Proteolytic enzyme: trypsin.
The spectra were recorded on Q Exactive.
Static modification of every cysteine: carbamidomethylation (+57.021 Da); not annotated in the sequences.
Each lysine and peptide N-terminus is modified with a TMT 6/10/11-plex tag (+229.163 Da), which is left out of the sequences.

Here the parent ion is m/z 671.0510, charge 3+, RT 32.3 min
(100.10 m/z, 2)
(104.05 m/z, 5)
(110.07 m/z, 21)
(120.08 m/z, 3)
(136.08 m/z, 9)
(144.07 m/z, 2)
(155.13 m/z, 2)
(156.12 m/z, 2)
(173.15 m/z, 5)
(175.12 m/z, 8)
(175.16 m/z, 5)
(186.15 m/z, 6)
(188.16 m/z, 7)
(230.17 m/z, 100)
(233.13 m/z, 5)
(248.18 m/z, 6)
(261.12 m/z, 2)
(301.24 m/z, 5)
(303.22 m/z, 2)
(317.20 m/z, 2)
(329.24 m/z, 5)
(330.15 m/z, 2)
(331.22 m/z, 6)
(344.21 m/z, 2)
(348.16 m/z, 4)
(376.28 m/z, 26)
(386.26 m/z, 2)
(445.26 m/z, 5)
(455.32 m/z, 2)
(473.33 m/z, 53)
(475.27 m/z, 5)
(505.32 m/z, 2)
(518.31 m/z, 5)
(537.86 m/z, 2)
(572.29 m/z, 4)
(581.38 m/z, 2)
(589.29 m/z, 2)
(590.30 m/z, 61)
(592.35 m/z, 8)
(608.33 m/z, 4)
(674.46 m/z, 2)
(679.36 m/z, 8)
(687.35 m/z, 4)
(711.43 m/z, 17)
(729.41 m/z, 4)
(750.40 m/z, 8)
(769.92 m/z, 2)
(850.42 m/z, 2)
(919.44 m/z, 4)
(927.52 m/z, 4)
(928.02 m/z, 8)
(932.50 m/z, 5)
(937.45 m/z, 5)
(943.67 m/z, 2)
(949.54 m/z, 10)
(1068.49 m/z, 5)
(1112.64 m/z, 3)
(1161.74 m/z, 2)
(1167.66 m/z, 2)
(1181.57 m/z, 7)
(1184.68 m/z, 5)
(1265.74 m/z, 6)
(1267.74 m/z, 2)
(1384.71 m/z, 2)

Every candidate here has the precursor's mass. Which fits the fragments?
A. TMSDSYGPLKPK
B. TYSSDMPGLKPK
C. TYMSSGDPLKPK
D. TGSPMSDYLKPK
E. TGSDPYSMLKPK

Selected: E, TGSDPYSMLKPK. b and y ion matches: 7 for A, 7 for B, 7 for C, 8 for D and 16 for E.

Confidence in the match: 0.99
What each peak is: imm M = 104.05; imm Y = 136.08; intact tag = 230.17; internal-PY-CO = 233.13; internal-PY = 261.12; a1 = 303.22; internal-PYS-H2O = 330.15; b1 = 331.22; internal-PYS = 348.16; y1 = 376.28; y2-H2O = 455.32; y2 = 473.33; b3 = 475.27; y5^2 = 537.86; b4-H2O = 572.29; y6^2 = 581.38; b4 = 590.30; b5 = 687.35; y8^2 = 711.43; b10^2 = 769.92; b6 = 850.42; b7-H2O = 919.44; b7 = 937.45; y4 = 943.67; internal-PYSMLK = 949.54; b8 = 1068.49; y6 = 1161.74; b9 = 1181.57